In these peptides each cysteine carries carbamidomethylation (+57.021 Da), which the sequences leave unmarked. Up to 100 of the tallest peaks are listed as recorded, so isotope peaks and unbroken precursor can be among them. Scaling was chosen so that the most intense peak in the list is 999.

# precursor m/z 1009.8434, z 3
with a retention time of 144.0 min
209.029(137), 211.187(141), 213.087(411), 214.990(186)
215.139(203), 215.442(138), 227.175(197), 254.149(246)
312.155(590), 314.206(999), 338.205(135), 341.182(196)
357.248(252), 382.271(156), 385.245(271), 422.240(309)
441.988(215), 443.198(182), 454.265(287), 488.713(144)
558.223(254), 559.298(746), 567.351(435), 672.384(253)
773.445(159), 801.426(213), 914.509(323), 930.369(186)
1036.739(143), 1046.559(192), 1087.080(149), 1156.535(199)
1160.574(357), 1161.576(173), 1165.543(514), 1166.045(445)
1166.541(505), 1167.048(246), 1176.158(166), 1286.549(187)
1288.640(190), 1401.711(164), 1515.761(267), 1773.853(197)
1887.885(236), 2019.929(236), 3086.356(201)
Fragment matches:
422.240,y(3) +FQK
559.298,y(4) +H
672.384,y(5) +I
801.426,y(6) +E
914.509,y(7) +L
1160.574,y(9) +DM
1288.640,y(10) +Q
1401.711,y(11) +L
1515.761,y(12) +N
1887.885,y(15) +DQE
1165.543,y(19)++
314.206,b(3) +TVL
1156.535,y(19)-H2O++
567.351,b(6)-H2O
213.087,int. PD
215.139,int. LT
227.175,int. LL
312.155,int. PDV
385.245,int. LLTG
443.198,int. PDVM
558.223,int. PDVMD
1161.576,y(9) isotope
1166.045,y(19)++ isotope
1166.541,y(19)++ 2nd isotope
1167.048,y(19)++ 3rd isotope
Leading candidate: TVLLTGIPDVMDQENLQDMLEIHFQK
Conf.: 90%
Next best: n/a
Modified residues: none | Mass error: -0.3 ppm | Intensity explained: 68% | Protein: Interferon-induced protein 35 (IFI35, A0A671X926)

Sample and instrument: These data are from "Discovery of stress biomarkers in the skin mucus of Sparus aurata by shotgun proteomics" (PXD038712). The sample was sourced from Sparus aurata. Conditions of this sample: material: skin mucus; treatment: hypoxia. The peptides come from proteins digested with trypsin. The instrument in this experiment was Q Exactive.